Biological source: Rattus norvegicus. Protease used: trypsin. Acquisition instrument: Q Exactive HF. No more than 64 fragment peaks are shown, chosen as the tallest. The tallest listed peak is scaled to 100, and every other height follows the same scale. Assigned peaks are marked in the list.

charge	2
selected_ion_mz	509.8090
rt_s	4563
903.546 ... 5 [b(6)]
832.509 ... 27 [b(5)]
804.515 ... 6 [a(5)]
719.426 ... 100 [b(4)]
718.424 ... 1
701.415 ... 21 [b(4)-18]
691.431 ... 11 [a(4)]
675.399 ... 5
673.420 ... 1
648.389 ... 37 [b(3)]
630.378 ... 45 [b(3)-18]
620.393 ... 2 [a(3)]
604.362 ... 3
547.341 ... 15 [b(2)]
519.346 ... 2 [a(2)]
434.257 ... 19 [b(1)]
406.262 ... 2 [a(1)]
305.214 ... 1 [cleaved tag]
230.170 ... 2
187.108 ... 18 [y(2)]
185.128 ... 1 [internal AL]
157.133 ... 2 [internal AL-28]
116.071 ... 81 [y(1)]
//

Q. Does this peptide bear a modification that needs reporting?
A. Yes, the following: a TMTpro tag on the N-terminus.

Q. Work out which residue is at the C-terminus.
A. Proline (P)

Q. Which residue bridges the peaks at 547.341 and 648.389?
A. For a gap of 101.048, the match is threonine (T), with residue mass 101.048.

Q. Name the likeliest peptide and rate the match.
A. (tmtpro)-EITALAP, almost certain, 99%